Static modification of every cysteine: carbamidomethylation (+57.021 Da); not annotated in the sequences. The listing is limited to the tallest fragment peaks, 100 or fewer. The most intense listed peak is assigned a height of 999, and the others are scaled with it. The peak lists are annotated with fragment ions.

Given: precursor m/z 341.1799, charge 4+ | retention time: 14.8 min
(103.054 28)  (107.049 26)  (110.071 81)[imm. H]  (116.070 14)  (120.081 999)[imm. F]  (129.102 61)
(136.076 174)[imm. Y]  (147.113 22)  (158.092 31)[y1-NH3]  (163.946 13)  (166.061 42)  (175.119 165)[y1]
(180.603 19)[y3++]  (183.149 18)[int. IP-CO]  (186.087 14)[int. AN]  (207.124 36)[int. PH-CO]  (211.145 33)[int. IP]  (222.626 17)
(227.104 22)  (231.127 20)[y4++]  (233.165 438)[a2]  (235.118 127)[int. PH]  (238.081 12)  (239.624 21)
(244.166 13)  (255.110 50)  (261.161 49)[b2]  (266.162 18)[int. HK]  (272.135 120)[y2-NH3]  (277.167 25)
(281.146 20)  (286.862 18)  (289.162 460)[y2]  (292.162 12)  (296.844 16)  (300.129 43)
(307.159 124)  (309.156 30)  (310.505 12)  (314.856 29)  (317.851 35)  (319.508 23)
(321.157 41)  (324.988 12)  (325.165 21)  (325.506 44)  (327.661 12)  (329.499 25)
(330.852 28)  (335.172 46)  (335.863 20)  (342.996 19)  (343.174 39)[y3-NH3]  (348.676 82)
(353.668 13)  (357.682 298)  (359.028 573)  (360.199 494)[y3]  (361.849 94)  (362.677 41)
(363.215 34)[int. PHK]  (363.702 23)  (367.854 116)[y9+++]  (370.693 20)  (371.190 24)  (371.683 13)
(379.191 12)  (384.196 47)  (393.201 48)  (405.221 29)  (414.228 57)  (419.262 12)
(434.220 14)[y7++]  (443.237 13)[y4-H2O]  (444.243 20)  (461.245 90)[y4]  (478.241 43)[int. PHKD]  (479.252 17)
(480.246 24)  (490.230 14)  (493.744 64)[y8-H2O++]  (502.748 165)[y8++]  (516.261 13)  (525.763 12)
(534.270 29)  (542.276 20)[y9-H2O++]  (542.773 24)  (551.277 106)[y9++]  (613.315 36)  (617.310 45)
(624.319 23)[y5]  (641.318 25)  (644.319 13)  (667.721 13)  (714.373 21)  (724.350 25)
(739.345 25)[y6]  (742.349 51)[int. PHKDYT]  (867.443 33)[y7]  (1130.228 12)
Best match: FIPHKDYTANR (very strong)
Molecular formula: C62H92N18O17
Precursor error: +1.3 ppm
Matched intensity: 60%
Bond coverage: 9 of 10
Protein match: Mini-chromosome maintenance complex-binding protein (MCMBP, Q9BTE3)
Residues: 432-442

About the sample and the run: The sample material stems from Homo sapiens. Protease for the digest: trypsin. The fragmentation method was HCD.